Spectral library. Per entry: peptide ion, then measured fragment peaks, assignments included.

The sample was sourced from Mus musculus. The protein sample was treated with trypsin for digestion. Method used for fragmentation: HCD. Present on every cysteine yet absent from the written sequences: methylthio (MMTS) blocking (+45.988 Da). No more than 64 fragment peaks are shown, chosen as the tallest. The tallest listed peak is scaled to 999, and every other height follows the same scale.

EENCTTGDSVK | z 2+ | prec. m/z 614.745
1. Peak: 87.056 / 259 imm(N)
2. Peak: 102.055 / 194 a1+
3. Peak: 110.072 / 196
4. Peak: 129.102 / 516 y1-H2O+
5. Peak: 130.086 / 214 y1-NH3+
6. Peak: 147.113 / 508 y1+
7. Peak: 166.062 / 112
8. Peak: 167.082 / 55
9. Peak: 171.149 / 296
10. Peak: 175.119 / 155
11. Peak: 176.083 / 56
12. Peak: 185.093 / 56
13. Peak: 195.076 / 224
14. Peak: 199.145 / 97
15. Peak: 207.313 / 644
16. Peak: 213.087 / 332
17. Peak: 221.103 / 393
18. Peak: 226.083 / 53 internal EN-H2O
19. Peak: 226.156 / 90
20. Peak: 231.098 / 528 a2+
21. Peak: 236.053 / 133
22. Peak: 239.114 / 54
23. Peak: 241.082 / 618 b2-H2O+
24. Peak: 244.093 / 117 internal EN
25. Peak: 244.166 / 516
26. Peak: 246.182 / 116 y2+
27. Peak: 249.098 / 620
28. Peak: 250.083 / 105
29. Peak: 259.092 / 314 b2+
30. Peak: 267.109 / 580
31. Peak: 303.296 / 266
32. Peak: 333.213 / 281 y3+
33. Peak: 337.114 / 88
34. Peak: 355.100 / 53
35. Peak: 355.125 / 944 b3-H2O+
36. Peak: 370.209 / 53
37. Peak: 407.229 / 158
38. Peak: 428.251 / 295
39. Peak: 439.205 / 91
40. Peak: 448.242 / 128 y4+
41. Peak: 461.180 / 139
42. Peak: 467.227 / 167
43. Peak: 476.128 / 97
44. Peak: 479.191 / 97
45. Peak: 485.237 / 134
46. Peak: 504.123 / 114 b4-H2O+
47. Peak: 505.262 / 760 y5+
48. Peak: 579.219 / 55
49. Peak: 606.310 / 941 y6+
50. Peak: 681.315 / 319
51. Peak: 681.816 / 691
52. Peak: 707.357 / 999 y7+
53. Peak: 741.345 / 55
54. Peak: 758.373 / 88
55. Peak: 785.420 / 105
56. Peak: 786.420 / 114
57. Peak: 787.854 / 198
58. Peak: 856.355 / 652 y8+
59. Peak: 877.393 / 347
60. Peak: 953.376 / 96 y9-NH3+
61. Peak: 970.399 / 628 y9+
62. Peak: 985.548 / 54
63. Peak: 992.428 / 124
64. Peak: 1029.501 / 177
Probability correct: 0.99

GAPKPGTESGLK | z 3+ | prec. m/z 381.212
1. Peak: 60.056 / 22
2. Peak: 70.066 / 317 imm(P)
3. Peak: 72.081 / 499
4. Peak: 74.061 / 168 y1++
5. Peak: 84.045 / 40 imm(E-H2O)
6. Peak: 84.081 / 449 imm(K-NH3)
7. Peak: 86.097 / 373 imm(L/I)
8. Peak: 90.055 / 18
9. Peak: 101.071 / 632 a2+
10. Peak: 101.108 / 18 imm(K)
11. Peak: 102.055 / 81 imm(E)
12. Peak: 110.072 / 181
13. Peak: 112.087 / 20
14. Peak: 115.037 / 225
15. Peak: 115.087 / 22
16. Peak: 129.066 / 303 b2+
17. Peak: 129.097 / 21
18. Peak: 129.102 / 999 y1-H2O+
19. Peak: 130.086 / 261 y1-NH3+
20. Peak: 136.076 / 52
21. Peak: 147.113 / 252 y1+
22. Peak: 154.046 / 18
23. Peak: 155.082 / 20
24. Peak: 159.113 / 19 y3++
25. Peak: 166.061 / 17
26. Peak: 172.126 / 41
27. Peak: 175.119 / 49
28. Peak: 187.108 / 21
29. Peak: 201.123 / 20
30. Peak: 207.531 / 301
31. Peak: 226.155 / 208
32. Peak: 227.642 / 25
33. Peak: 232.137 / 25
34. Peak: 253.093 / 22
35. Peak: 258.156 / 60
36. Peak: 273.630 / 52
37. Peak: 287.064 / 24
38. Peak: 297.064 / 17
39. Peak: 303.286 / 49
40. Peak: 303.308 / 64
41. Peak: 317.219 / 20 y3+
42. Peak: 332.522 / 40
43. Peak: 338.525 / 170 y10+++
44. Peak: 343.245 / 46
45. Peak: 352.161 / 20
46. Peak: 371.240 / 149
47. Peak: 374.867 / 18
48. Peak: 376.687 / 70
49. Peak: 392.742 / 22
50. Peak: 394.712 / 99 y8++
51. Peak: 402.090 / 50
52. Peak: 404.250 / 75 y4+
53. Peak: 409.194 / 24
54. Peak: 426.210 / 42
55. Peak: 428.261 / 40
56. Peak: 444.222 / 23
57. Peak: 454.278 / 53
58. Peak: 458.760 / 52 y9++
59. Peak: 472.288 / 126
60. Peak: 498.781 / 113
61. Peak: 507.789 / 89
62. Peak: 572.317 / 91
63. Peak: 661.279 / 21
64. Peak: 788.413 / 121 y8+
Probability correct: 0.99

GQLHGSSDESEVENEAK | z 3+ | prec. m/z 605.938
1. Peak: 84.045 / 136 imm(E-H2O)
2. Peak: 84.081 / 90 imm(K-NH3)
3. Peak: 86.097 / 650 imm(L/I)
4. Peak: 102.055 / 282 imm(E)
5. Peak: 110.072 / 61 imm(H)
6. Peak: 127.087 / 51
7. Peak: 129.103 / 123 y1-H2O+
8. Peak: 130.086 / 77 y1-NH3+
9. Peak: 136.076 / 325
10. Peak: 147.113 / 146 y1+
11. Peak: 171.076 / 23
12. Peak: 186.088 / 43 b2+
13. Peak: 189.087 / 78
14. Peak: 199.072 / 69
15. Peak: 207.606 / 226
16. Peak: 215.139 / 726
17. Peak: 216.097 / 40
18. Peak: 217.082 / 89
19. Peak: 218.150 / 68 y2+
20. Peak: 235.144 / 242
21. Peak: 243.134 / 999
22. Peak: 244.093 / 47
23. Peak: 247.107 / 33
24. Peak: 263.139 / 96
25. Peak: 265.118 / 62
26. Peak: 293.113 / 52
27. Peak: 303.291 / 69
28. Peak: 353.179 / 40
29. Peak: 360.236 / 54
30. Peak: 378.165 / 45
31. Peak: 402.715 / 80
32. Peak: 406.198 / 301
33. Peak: 436.231 / 42 b4+
34. Peak: 461.236 / 81 y4+
35. Peak: 461.283 / 154
36. Peak: 462.233 / 35
37. Peak: 484.181 / 33
38. Peak: 484.246 / 425
39. Peak: 539.762 / 138
40. Peak: 548.767 / 166
41. Peak: 572.268 / 53 y5-H2O+
42. Peak: 577.258 / 84
43. Peak: 578.315 / 40
44. Peak: 580.285 / 23 b6+
45. Peak: 590.278 / 220 y5+
46. Peak: 590.327 / 278
47. Peak: 597.262 / 36
48. Peak: 676.327 / 58
49. Peak: 687.345 / 41
50. Peak: 689.347 / 291 y6+
51. Peak: 705.353 / 821
52. Peak: 744.391 / 34
53. Peak: 777.398 / 40
54. Peak: 782.344 / 131 b8+
55. Peak: 804.421 / 556
56. Peak: 818.390 / 101 y7+
57. Peak: 839.391 / 118
58. Peak: 905.422 / 88 y8+
59. Peak: 911.386 / 98 b9+
60. Peak: 967.485 / 821
61. Peak: 980.407 / 100 b10-H2O+
62. Peak: 998.420 / 44 b10+
63. Peak: 1096.528 / 174
64. Peak: 1127.460 / 42 b11+
Probability correct: 0.99

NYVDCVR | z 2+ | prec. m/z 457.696
1. Peak: 69.070 / 41
2. Peak: 70.066 / 466
3. Peak: 72.081 / 217 imm(V)
4. Peak: 74.061 / 40
5. Peak: 84.045 / 44
6. Peak: 84.081 / 126
7. Peak: 86.097 / 999
8. Peak: 87.056 / 40 a1+
9. Peak: 88.040 / 66 imm(D)
10. Peak: 101.071 / 71
11. Peak: 104.053 / 60
12. Peak: 110.072 / 130
13. Peak: 120.081 / 758
14. Peak: 129.102 / 181
15. Peak: 130.086 / 76
16. Peak: 136.076 / 278 imm(Y)
17. Peak: 141.102 / 181
18. Peak: 143.118 / 85
19. Peak: 147.113 / 115
20. Peak: 157.134 / 285
21. Peak: 169.097 / 311
22. Peak: 171.113 / 40
23. Peak: 175.119 / 321 y1+
24. Peak: 177.102 / 111
25. Peak: 183.149 / 92
26. Peak: 185.129 / 62
27. Peak: 191.118 / 62
28. Peak: 199.181 / 37
29. Peak: 204.134 / 150
30. Peak: 205.097 / 89
31. Peak: 207.498 / 146
32. Peak: 211.144 / 46
33. Peak: 233.092 / 70
34. Peak: 237.123 / 404
35. Peak: 244.166 / 52
36. Peak: 250.119 / 241 a2+
37. Peak: 265.118 / 52
38. Peak: 278.113 / 42 b2+
39. Peak: 282.181 / 52
40. Peak: 303.303 / 65
41. Peak: 317.219 / 48
42. Peak: 319.173 / 59
43. Peak: 356.193 / 197
44. Peak: 366.197 / 702
45. Peak: 405.228 / 75
46. Peak: 411.163 / 53
47. Peak: 423.185 / 87 y3+
48. Peak: 427.157 / 53
49. Peak: 442.168 / 64
50. Peak: 448.167 / 78
51. Peak: 450.214 / 206
52. Peak: 493.261 / 50
53. Peak: 501.242 / 159
54. Peak: 520.255 / 82
55. Peak: 524.248 / 41
56. Peak: 538.212 / 200 y4+
57. Peak: 561.310 / 50
58. Peak: 563.298 / 313
59. Peak: 614.327 / 37
60. Peak: 634.335 / 192
61. Peak: 637.280 / 198 y5+
62. Peak: 651.296 / 189
63. Peak: 731.387 / 153
64. Peak: 766.402 / 61
Probability correct: 0.90